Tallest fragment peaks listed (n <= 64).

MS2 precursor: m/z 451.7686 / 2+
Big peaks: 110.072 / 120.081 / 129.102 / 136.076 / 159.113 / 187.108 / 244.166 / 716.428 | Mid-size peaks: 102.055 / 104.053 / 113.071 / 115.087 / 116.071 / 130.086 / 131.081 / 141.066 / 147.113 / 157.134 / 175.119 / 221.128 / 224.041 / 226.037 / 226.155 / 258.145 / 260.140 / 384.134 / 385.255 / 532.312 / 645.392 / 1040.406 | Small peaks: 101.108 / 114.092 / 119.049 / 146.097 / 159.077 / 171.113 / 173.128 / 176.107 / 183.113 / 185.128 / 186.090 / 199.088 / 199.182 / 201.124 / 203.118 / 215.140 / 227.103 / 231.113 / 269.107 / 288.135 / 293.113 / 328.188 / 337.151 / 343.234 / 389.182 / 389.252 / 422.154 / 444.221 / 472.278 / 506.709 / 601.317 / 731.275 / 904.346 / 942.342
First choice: SVAIE(me)ITR
P(correct): 0.90
Alternative assignments: none
Molecular formula: C39H71N11O13
Mass error: -0.7 ppm
Intensity explained: 33%
Bonds covered: 5 of 7
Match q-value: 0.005
Source protein: Dihydroneopterin aldolase (folB, P28823)
Protein's organism: Bacillus subtilis
Order taken from the database: S1-V2, I6-T7
Fragment ions: 175.119 is y(1) | 389.252 is y(3) | 532.312 is y(4) | 645.392 is y(5) | 716.428 is y(6) | 187.108 is b(2) | 258.145 is b(3) | 159.113 is a(2) | 328.188 is internal-AIE(me)

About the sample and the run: Source organism: Bacillus subtilis subsp. subtilis str. 168. Experimental condition: strain: 168. The proteins were cleaved with trypsin. What were the spectra measured on? Q Exactive.